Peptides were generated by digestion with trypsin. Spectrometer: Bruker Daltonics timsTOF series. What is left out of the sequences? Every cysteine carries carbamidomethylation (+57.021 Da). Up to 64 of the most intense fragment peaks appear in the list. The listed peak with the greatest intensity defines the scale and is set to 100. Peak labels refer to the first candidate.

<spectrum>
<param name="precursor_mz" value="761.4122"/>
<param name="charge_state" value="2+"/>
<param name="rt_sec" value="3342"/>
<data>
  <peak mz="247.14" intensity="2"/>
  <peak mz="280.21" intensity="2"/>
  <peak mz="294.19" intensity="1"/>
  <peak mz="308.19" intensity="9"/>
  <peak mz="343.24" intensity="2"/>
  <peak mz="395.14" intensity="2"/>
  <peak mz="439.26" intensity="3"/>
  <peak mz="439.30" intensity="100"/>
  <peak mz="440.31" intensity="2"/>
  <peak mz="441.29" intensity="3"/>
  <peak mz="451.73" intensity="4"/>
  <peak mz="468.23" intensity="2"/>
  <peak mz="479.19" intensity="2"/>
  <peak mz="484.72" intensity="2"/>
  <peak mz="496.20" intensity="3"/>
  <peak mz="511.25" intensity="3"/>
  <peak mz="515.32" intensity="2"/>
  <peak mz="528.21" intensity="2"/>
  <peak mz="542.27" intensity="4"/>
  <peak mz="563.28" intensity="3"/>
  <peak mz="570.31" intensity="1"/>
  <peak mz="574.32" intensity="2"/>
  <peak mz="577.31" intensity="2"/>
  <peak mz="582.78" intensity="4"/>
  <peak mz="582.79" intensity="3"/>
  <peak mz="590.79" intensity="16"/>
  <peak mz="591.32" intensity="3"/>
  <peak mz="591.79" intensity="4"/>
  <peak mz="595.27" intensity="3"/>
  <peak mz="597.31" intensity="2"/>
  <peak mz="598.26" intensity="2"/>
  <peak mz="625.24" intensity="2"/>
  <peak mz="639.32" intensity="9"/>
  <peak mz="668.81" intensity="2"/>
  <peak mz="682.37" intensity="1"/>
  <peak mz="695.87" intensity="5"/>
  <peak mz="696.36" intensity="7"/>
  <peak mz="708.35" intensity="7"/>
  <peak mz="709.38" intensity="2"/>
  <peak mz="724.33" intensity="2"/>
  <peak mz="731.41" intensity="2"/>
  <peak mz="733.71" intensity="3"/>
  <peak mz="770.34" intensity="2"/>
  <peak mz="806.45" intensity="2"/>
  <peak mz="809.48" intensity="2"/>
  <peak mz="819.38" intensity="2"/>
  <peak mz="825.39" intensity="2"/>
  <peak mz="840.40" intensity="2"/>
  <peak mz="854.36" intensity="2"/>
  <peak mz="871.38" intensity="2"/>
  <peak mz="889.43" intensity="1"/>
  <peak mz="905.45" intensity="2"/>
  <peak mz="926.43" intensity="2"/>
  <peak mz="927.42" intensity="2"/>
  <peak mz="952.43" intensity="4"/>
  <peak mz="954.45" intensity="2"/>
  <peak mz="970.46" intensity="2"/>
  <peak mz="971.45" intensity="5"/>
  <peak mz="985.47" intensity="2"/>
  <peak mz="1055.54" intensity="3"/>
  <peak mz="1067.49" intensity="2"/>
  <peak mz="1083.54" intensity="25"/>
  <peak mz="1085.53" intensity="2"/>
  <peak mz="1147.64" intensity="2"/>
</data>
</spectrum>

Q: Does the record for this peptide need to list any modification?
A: None.

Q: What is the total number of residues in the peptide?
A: It contains 13 residues.

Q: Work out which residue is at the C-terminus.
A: Leucine or isoleucine, L/I.

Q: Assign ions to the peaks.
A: y4 at 439.30 | b9 at 1083.54 | b10 2+ at 590.79 | b11 2+ at 639.32 | internal PCHTVI at 708.35 | b12 2+ iso1 at 696.36 | b12 2+ at 695.87 | b9 2+ at 542.27 | b8-H2O at 952.43 | internal PCHT at 496.20 | internal PCHTV at 595.27 | a9 at 1055.54 | b7 at 871.38 | b8 at 970.46 | b6 at 770.34 | b2 at 247.14

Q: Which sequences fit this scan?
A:
#1 VFEPCHTVIPPLL - 99%

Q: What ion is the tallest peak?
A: That's y4 at m/z 439.30, in other words the last 4 residues (PPLL), charge 1+.

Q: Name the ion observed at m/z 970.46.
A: Identity of m/z 970.46: b8 - the first 8 residues (VFEPCHTV), charge 1+.